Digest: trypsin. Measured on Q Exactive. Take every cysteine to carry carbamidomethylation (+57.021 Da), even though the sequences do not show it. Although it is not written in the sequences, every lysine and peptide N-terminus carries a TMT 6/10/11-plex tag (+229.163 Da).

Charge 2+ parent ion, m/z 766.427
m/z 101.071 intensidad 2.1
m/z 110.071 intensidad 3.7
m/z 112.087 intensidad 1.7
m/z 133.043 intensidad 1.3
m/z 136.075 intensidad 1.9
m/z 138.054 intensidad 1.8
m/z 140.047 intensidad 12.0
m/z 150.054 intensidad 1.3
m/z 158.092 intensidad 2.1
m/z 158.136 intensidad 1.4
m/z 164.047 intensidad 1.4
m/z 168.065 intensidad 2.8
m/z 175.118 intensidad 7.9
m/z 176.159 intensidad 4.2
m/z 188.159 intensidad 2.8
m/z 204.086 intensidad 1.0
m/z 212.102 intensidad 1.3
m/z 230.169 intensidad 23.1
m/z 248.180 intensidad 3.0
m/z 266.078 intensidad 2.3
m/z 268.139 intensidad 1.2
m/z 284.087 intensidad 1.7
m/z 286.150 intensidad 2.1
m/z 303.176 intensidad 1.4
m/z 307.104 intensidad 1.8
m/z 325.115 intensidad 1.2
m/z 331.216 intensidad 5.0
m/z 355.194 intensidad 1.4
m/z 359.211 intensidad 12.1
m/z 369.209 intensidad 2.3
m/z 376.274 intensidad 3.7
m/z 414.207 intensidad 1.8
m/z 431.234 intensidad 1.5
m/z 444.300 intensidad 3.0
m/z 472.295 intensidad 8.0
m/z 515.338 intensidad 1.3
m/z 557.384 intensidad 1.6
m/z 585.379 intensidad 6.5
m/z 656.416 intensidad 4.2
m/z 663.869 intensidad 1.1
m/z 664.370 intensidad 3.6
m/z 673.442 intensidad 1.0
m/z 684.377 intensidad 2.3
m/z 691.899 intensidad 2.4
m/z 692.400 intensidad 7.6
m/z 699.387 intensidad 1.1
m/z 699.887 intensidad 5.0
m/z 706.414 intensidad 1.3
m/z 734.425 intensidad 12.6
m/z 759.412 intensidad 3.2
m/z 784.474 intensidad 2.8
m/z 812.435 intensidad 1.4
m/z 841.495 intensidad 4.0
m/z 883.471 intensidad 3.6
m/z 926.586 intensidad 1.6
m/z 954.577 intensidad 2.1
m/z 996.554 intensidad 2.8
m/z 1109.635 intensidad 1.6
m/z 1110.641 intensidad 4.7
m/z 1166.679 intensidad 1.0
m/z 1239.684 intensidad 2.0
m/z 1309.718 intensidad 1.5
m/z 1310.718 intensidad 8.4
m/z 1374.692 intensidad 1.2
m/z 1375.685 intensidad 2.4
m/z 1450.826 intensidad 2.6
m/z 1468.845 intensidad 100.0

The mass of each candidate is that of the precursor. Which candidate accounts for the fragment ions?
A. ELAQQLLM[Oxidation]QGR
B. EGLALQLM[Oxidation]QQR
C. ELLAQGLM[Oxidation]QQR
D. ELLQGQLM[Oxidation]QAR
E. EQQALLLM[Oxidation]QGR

The peptide is ELLAQGLM[Oxidation]QQR (C). b and y ions matched to peaks: 4 for A, 6 for B, 10 for C, 4 for D and 2 for E.

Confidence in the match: 99%
Assigned peaks:
Imm-Q	101.071
Imm-R-NH3	112.087
y1-NH3	158.092
y1	175.118
cleaved tag	230.169
y2-NH3	286.150
y2	303.176
a1	331.216
b1	359.211
y3-NH3	414.207
y3	431.234
a2	444.300
b2	472.295
a3	557.384
b3	585.379
b4	656.416
y6-CH4SO	684.377
precursor-CH4SO++	734.425
b5	784.474
y7-CH4SO	812.435
b6	841.495
y8-CH4SO	883.471
a7	926.586
b7	954.577
y9-CH4SO	996.554
y10-CH4SO	1109.635